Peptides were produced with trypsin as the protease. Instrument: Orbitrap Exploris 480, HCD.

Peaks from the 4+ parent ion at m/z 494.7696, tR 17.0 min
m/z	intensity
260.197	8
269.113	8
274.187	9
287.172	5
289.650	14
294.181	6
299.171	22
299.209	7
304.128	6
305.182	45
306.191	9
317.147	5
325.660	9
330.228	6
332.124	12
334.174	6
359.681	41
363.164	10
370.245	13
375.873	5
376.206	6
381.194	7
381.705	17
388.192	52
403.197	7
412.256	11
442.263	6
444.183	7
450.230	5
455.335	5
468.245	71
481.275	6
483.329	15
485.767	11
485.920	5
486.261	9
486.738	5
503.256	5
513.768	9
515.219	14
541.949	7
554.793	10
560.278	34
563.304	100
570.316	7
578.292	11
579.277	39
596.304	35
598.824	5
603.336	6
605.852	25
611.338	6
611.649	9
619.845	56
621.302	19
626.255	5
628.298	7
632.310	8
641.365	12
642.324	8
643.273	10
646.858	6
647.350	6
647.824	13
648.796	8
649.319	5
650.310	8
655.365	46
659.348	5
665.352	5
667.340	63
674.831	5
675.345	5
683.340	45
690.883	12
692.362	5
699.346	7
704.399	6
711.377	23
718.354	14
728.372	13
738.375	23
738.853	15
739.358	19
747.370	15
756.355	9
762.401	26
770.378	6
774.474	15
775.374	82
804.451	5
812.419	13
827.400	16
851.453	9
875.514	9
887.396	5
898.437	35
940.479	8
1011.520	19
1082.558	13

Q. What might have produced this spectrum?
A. VKAAIQAGRDDLAAQYASK [99%]

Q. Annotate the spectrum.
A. {"b11^2": 563.304, "y4": 468.245, "y6": 667.340, "b12^2": 619.845, "b13^2": 655.365, "y13^2": 683.340, "y3": 305.182, "y5-17": 579.277, "y5": 596.304, "y7": 738.375, "y14-17^2 13C": 739.358, "y14^2": 747.370, "b5": 483.329, "y14-17^2": 738.853, "y5-18^2": 289.650, "y12^2": 647.824, "b4": 370.245, "b14^2": 690.883, "y5-18": 578.292, "int(AQY)": 363.164, "b11-17^2": 554.793, "y6-17^2": 325.660, "y6-17": 650.310, "b3": 299.209, "int(GRDD)": 444.183, "b11^3 13C": 376.206, "b12-17^2": 611.338, "y6^2": 334.174, "y3-18": 287.172, "y4-18": 450.230, "y13-17^2": 674.831, "b11^3": 375.873, "a5": 455.335}

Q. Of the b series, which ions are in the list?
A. b3, b4, b5, b11, b12, b13 and b14.

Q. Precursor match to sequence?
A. The calculated m/z equals 494.7694; accordingly, the error equals +0.3 ppm.